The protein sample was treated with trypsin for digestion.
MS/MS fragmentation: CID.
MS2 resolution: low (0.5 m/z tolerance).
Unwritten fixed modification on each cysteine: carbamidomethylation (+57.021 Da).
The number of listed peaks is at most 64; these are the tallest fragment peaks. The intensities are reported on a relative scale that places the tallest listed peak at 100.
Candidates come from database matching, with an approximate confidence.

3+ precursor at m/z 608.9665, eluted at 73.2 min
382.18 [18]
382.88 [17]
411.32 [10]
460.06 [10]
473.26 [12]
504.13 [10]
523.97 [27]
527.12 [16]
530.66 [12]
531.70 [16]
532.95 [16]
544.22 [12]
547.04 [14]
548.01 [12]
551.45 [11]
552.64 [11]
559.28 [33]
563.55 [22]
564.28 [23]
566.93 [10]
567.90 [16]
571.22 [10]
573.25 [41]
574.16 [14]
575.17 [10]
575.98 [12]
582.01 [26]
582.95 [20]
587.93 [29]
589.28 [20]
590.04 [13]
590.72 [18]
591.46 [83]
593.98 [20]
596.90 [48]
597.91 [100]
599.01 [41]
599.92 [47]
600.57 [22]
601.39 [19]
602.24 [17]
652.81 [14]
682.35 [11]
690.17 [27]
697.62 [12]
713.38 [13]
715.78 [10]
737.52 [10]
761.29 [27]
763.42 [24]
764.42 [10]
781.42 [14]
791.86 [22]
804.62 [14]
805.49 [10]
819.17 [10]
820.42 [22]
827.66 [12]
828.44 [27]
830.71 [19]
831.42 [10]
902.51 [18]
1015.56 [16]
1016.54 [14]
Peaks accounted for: 763.42 y(7), 820.42 y(8), 532.95 y(10) 2+, 504.13 b(4), 690.17 b(5), 761.29 b(6), 531.70 b(9) 2+, 559.28 y(11)-H2O 2+, 764.42 y(7) isotope
Top hit: DEMQWAEDGPPPLLVK (prob. 0.90)
Mods: none | Calculated monoisotopic mass: 1823.8764 Da | Precursor mass error: +0.7 ppm | Share of listed intensity explained: 14% | Bond coverage: 5 of 15 | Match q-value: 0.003 | Neutral mass: 1823.878 Da | Order not shown by the fragments: D1-Q4, E7-D8, P10-K16